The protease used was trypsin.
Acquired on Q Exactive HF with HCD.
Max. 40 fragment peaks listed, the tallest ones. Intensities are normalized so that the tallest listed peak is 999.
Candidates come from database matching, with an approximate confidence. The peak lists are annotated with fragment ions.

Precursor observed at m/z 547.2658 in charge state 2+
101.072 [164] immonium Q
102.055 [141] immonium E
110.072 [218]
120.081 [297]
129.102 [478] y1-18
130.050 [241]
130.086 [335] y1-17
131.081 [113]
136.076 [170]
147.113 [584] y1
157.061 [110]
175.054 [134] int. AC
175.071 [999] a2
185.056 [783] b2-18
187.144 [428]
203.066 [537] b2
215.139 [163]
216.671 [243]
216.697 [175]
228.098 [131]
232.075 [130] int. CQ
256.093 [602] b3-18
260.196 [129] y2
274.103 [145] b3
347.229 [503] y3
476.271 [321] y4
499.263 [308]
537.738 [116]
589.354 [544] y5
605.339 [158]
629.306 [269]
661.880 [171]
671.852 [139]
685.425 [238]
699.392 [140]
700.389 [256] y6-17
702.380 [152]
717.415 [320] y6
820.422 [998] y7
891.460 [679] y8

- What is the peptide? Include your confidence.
  DSACQLESLK
Est. probability: 99%

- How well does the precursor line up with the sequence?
  Calculated m/z 547.2633 implies an error of +4.5 ppm.

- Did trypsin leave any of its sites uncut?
  No.

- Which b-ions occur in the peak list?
  b2 and b3.